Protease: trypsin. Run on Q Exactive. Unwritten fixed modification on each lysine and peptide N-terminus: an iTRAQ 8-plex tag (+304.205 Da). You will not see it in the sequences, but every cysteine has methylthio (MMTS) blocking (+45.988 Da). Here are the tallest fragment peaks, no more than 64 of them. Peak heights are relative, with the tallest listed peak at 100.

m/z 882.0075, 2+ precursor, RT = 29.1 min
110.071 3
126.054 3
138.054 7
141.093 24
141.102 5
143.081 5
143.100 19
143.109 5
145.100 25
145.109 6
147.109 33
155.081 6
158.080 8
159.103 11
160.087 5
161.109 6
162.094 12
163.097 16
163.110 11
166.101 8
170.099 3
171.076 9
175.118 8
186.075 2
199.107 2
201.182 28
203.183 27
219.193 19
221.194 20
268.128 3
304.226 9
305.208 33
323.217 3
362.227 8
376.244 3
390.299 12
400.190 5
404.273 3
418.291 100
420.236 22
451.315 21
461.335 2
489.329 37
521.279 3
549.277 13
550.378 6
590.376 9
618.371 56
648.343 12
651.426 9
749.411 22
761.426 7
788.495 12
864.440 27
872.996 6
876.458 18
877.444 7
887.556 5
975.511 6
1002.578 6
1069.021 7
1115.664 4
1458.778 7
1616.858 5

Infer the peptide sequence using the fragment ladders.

The 2+ precursor ion, m/z 882.0075, has neutral mass 1762.000 Da.

y series, C-terminal end first, starting from the mass of water plus a proton (19.018):
y1 451.315: +432.297 = K(+304.21)
y2 550.378: +99.063 = V
y3 651.426: +101.048 = T
y4 788.495: +137.069 = H
y5 887.556: +99.061 = V
y6 1002.578: +115.022 = D
y7 1115.664: +113.086 = L/I
From the last y ion up to MH+: 647.34 = a stretch that the mass alone does not identify

b ions in order from the N-terminus, measured from a proton (1.007):
b1 420.236: +419.229 = D with the terminal +304.21
b2 549.277: +129.041 = E
b3 648.343: +99.066 = V
b4 761.426: +113.083 = L/I
b5 876.458: +115.032 = D
b6 975.511: +99.053 = V

We match the spectrum to DEVIDVHTVK, calculated mass 1762.009 Da. Caveat: nothing in these steps tells L from I.

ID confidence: 0.99
Peak identities: 305.208 -> tag ion; 420.236 -> b1; 451.315 -> y1; 876.458 -> b5; 549.277 -> b2; 788.495 -> y4; 648.343 -> b3; 651.426 -> y3; 761.426 -> b4; 1002.578 -> y6; 550.378 -> y2; 975.511 -> b6; 872.996 -> precursor-H2O++; 887.556 -> y5; 1115.664 -> y7; 110.071 -> immonium H; 521.279 -> a2